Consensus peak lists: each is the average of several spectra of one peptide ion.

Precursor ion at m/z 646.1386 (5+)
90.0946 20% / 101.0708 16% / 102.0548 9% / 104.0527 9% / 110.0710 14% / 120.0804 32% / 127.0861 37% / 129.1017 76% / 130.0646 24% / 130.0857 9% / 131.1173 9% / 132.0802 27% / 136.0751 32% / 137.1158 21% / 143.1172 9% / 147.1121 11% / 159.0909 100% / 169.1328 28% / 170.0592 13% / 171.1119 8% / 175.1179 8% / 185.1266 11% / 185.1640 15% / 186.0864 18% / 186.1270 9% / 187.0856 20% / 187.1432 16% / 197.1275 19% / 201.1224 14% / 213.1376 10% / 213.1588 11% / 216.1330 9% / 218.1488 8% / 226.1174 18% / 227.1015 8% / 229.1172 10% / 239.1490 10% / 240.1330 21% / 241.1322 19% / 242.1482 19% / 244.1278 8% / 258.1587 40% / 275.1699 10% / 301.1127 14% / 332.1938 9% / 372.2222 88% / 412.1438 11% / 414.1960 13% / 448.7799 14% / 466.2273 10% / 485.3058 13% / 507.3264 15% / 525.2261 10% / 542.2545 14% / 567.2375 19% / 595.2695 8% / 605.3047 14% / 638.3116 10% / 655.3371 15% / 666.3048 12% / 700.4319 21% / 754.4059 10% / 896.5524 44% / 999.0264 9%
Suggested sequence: LQNADLVVWVGPEM(+43.99)EAFMQKPVSKLPGAK
Certainty: highly likely, 90%
Modifications: carboxylation on M14; Monoisotopic mass: 3225.6566 Da; Share of listed intensity explained: 49%; Protein's organism: Escherichia coli; Order not shown by the fragments: L1-Q2, N3-D5, V8-K20, P21-V22, S23-K24
Ion assignments: 101.0708 imm Q, 102.0548 imm E, 104.0527 imm M, 120.0804 imm F, 129.1017 y1-H2O+, 130.0857 y1-NH3+, 147.1121 y1+, 159.0909 imm W, 201.1224 y2-NH3+, 218.1488 y2+, 226.1174 internal PGA, 242.1482 b2+, 275.1699 y3+, 301.1127 internal NAD, 372.2222 y4+, 414.1960 internal NADL, 448.7799 y9++, 485.3058 y5+, 525.2261 b5-NH3+, 542.2545 b5+, 638.3116 b6-NH3+, 655.3371 b6+, 700.4319 y7+, 754.4059 b7+, 896.5524 y9+

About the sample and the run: The sample analysed here came from Escherichia coli. Precursors were fragmented using HCD.